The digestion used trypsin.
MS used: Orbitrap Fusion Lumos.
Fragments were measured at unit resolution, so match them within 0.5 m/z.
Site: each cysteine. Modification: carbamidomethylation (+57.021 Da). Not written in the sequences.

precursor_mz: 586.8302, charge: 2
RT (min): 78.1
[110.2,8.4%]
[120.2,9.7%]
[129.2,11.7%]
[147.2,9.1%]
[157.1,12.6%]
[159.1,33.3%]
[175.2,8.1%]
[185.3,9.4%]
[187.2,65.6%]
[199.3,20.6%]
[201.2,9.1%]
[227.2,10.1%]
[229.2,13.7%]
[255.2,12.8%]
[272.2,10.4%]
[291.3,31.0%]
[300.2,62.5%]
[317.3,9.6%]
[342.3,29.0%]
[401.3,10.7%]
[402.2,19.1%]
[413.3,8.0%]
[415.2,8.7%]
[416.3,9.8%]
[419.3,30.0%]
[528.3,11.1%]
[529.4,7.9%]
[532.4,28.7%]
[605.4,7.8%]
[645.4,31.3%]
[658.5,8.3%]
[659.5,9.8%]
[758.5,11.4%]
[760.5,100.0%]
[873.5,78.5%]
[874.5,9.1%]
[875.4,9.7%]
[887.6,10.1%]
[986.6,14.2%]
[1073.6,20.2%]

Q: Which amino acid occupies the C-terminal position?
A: K = lysine.

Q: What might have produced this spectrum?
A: DALLDLIQSGK
Estimated confidence: 0.99
Close rivals: n/a

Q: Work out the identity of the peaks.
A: 147.2 is y_1 +K, 291.3 is y_3 +SG, 419.3 is y_4 +Q, 532.4 is y_5 +I, 645.4 is y_6 +L, 760.5 is y_7 +D, 873.5 is y_8 +L, 986.6 is y_9 +L, 187.2 is b_2 +DA, 300.2 is b_3 +L, 413.3 is b_4 +L, 528.3 is b_5 +D, 129.2 is y_1-H2O, 401.3 is y_4-H2O, 402.2 is y_4-NH3, 159.1 is a_2, 272.2 is a_3, 874.5 is y_8 isotope

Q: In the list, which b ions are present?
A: b2, b3, b4 and b5.

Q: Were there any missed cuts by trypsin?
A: Zero missed sites.